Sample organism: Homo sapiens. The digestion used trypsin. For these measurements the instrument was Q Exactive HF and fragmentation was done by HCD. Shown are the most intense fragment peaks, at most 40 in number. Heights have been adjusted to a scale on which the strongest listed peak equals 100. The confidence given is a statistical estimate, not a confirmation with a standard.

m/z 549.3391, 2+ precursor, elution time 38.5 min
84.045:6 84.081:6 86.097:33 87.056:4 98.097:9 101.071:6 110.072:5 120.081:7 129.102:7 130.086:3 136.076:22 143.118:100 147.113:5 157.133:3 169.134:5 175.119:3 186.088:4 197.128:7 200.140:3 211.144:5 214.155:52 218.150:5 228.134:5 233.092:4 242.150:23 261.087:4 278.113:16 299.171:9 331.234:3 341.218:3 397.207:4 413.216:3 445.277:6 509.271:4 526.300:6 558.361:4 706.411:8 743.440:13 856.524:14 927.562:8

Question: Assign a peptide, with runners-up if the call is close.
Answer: [+57.0215]-LALGQINIAK (fairly confident)

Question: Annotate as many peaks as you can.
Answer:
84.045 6 Q-NH3 immonium
84.081 6 K-NH3 immonium
86.097 33 L/I immonium
87.056 4 N immonium
98.097 9 ?
101.071 6 Q immonium
110.072 5 ?
120.081 7 ?
129.102 7 y1-H2O
130.086 3 y1-NH3
136.076 22 ?
143.118 100 a1
147.113 5 y1
157.133 3 ?
169.134 5 ?
175.119 3 ?
186.088 4 internal GQ
197.128 7 ?
200.140 3 y2-H2O
211.144 5 ?
214.155 52 a2
218.150 5 y2
228.134 5 internal IN
233.092 4 ?
242.150 23 b2
261.087 4 ?
278.113 16 ?
299.171 9 internal LGQ
331.234 3 y3
341.218 3 internal INI
397.207 4 ?
413.216 3 internal GQIN
445.277 6 y4
509.271 4 ?
526.300 6 ?
558.361 4 y5
706.411 8 ?
743.440 13 y7
856.524 14 y8
927.562 8 y9

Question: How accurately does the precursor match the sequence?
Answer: +2.9 ppm, based on a calculated m/z of 549.3375.

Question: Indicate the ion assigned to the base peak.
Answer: The ion observed at m/z 143.118 is a1. It represents the first residue (L), charge 1+, minus CO.

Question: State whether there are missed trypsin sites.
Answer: Zero missed sites.

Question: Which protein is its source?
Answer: GTP-binding protein 4 (GTPBP4, Q9BZE4), residues 94 to 103.